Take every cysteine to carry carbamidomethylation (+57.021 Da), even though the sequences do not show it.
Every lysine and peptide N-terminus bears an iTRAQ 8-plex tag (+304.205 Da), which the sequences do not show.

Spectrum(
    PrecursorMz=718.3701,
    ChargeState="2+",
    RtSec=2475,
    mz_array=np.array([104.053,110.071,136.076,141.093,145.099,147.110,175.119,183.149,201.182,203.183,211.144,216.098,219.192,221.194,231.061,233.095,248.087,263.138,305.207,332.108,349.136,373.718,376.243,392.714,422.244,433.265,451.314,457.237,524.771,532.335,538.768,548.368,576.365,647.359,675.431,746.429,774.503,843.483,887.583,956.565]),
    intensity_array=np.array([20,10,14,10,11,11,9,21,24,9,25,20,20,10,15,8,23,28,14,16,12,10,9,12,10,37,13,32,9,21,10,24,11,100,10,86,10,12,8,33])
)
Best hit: QVDVPIMTND [99%]
Mods: only the fixed ones; Calculated mass: 1434.7331 Da; Precursor error: -5.2 ppm; Share of listed intensity explained: 57%; Bond coverage: 8 of 9; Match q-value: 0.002; Peptide ends: one end was not made by the enzyme
What each peak is:
647.359  b3
746.429  b4
433.265  b1
956.565  b6
211.144  PI internal
248.087  y2
532.335  b2
183.149  PI-CO internal
104.053  M immonium
216.098  TN internal
332.108  y3-NH3
231.061  y2-NH3
349.136  y3
843.483  b5
233.095  MT internal

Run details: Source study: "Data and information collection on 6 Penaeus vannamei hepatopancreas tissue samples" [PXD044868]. Species sampled: Penaeus vannamei. Proteolytic enzyme: trypsin. Data were collected on Q Exactive HF.